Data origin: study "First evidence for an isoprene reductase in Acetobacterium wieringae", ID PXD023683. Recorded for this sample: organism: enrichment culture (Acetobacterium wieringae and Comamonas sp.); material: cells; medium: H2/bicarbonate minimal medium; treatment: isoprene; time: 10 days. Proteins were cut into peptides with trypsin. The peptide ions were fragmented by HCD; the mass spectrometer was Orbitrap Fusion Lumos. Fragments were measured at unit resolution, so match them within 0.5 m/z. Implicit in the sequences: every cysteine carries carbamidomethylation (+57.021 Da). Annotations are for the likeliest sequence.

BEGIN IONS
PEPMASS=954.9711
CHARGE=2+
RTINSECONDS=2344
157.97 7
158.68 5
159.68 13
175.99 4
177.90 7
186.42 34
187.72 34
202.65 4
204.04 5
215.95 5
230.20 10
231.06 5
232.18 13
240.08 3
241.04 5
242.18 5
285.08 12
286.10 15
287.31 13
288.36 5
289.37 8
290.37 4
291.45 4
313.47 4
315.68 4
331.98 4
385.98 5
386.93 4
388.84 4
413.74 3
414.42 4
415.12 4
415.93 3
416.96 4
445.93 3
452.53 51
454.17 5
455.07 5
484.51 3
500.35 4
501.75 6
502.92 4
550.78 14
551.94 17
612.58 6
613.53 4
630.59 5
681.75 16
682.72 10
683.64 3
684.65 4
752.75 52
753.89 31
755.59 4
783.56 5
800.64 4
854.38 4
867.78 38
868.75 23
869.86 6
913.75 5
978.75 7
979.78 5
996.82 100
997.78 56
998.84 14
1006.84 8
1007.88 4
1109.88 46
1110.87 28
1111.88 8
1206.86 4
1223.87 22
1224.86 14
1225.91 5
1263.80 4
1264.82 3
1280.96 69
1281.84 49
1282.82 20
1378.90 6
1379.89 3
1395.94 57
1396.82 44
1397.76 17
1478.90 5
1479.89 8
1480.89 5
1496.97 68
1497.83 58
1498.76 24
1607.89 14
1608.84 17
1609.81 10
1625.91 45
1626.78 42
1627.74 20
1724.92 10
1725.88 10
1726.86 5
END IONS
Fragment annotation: 996.82 (y_8) | 1280.96 (y_11) | 1496.97 (y_13) | 1497.83 (y_13 13C) | 1395.94 (y_12) | 997.78 (y_8 13C) | 752.75 (y_6) | 1281.84 (y_11 13C) | 1109.88 (y_9) | 1625.91 (y_14) | 1396.82 (y_12 13C) | 1626.78 (y_14 13C) | 867.78 (y_7) | 753.89 (y_6 13C) | 1110.87 (y_9 13C) | 868.75 (y_7 13C) | 1223.87 (y_10) | 681.75 (y_5) | 1224.86 (y_10 13C) | 550.78 (y_4) | 1725.88 (y_15 13C) | 1724.92 (y_15) | 682.72 (y_5 13C) | 1479.89 (y_13-NH3) | 978.75 (y_8-H2O) | 1378.90 (y_12-NH3) | 783.56 (b_8-NH3) | 913.75 (b_9) | 1478.90 (y_13-H2O) | 1480.89 (y_13-NH3 13C) | 1263.80 (y_11-NH3) | 800.64 (b_8) | 1206.86 (y_10-NH3) | 1379.89 (y_12-NH3 13C) | 1264.82 (y_11-NH3 13C)
Match: ALVETDGNIEDAMVYLR (confidence 99%)
Explained intensity: 63% | Backbone bonds with an ion: 12 of 16 | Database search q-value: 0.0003 | Order not shown by the fragments: A1-L2, V14-R17